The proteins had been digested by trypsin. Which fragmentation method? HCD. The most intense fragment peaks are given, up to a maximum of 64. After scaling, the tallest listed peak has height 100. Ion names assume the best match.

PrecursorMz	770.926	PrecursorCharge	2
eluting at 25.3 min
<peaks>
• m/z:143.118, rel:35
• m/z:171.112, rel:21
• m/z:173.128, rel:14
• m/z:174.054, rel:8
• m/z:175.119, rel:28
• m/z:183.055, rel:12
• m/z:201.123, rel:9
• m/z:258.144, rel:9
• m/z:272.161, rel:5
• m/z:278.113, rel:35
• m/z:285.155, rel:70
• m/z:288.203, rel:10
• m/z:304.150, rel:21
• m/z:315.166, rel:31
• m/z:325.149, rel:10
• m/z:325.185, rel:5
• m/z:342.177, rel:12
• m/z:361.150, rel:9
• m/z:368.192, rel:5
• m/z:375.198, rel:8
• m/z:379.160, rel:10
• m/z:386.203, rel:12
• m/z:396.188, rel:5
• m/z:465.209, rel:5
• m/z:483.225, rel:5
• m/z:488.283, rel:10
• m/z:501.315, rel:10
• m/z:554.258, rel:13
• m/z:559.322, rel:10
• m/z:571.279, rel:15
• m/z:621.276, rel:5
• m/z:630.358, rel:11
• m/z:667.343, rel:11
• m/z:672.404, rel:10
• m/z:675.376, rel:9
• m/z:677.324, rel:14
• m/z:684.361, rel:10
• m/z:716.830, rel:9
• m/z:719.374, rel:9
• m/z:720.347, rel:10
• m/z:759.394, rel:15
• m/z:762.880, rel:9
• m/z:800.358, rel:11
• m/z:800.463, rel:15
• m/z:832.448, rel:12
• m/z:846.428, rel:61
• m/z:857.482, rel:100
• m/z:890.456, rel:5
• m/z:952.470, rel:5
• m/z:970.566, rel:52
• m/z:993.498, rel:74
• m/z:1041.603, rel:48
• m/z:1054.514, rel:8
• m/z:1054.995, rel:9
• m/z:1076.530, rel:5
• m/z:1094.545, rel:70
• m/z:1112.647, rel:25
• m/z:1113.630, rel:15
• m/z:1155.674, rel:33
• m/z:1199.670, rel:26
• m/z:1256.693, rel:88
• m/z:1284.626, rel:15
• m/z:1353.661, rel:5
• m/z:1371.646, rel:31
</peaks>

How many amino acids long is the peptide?
Its length is 16 residues.

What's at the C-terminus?
It is arginine (R).

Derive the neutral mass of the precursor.
The calculation (m/z − 1.00728) × 2 returns 1539.837 Da.

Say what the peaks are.
175.119: y(1)
375.198: y(3)
488.283: y(4)
559.322: y(5)
672.404: y(6)
800.463: y(8)
857.482: y(9)
970.566: y(10)
1041.603: y(11)
1112.647: y(12)
1199.670: y(13)
1256.693: y(14)
285.155: b(2)
342.177: b(3)
571.279: b(6)
684.361: b(7)
325.149: b(3)-NH3
483.225: b(5)-NH3
554.258: b(6)-NH3
667.343: b(7)-NH3
143.118: internal LG-CO
171.112: internal LG

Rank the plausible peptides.
[Acetyl]-NKGSAALGGALALAER
Reliability: near certain